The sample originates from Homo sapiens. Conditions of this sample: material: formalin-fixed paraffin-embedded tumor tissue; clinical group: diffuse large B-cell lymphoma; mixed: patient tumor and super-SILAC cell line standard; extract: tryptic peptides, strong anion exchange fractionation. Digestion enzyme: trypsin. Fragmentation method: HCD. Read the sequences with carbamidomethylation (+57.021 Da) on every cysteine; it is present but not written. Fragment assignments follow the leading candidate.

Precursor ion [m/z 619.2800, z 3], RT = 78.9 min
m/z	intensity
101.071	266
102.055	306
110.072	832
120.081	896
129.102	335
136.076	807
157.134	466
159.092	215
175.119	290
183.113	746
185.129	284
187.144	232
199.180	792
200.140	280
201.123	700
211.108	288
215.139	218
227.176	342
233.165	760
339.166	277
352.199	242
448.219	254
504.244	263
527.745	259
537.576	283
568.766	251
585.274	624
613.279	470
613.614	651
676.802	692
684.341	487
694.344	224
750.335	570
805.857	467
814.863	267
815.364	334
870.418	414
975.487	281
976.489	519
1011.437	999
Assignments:
mz,ion
175.12,y1 +R
448.22,y4 +ESG
585.27,y5 +H
684.34,y6 +V
870.42,y7 +W
568.77,y9++ +EH
676.80,y11++ +SE
750.34,y12++ +F
504.24,b4
805.86,y13-NH3++
211.11,b2-H2O
339.17,b3-H2O
102.06,a1
201.12,a2
613.28,prec-H2O+++
613.61,prec-NH3+++
101.07,imm Q
110.07,imm H
120.08,imm F
159.09,imm W
Plausible peptides:
  Q(deam)VQFSEEHWVHESGR | long shot
  QVQ(deam)FSEEHWVHESGR | long shot
  QVQFSEEHWVHESGR at M+1 | long shot
Species: Homo sapiens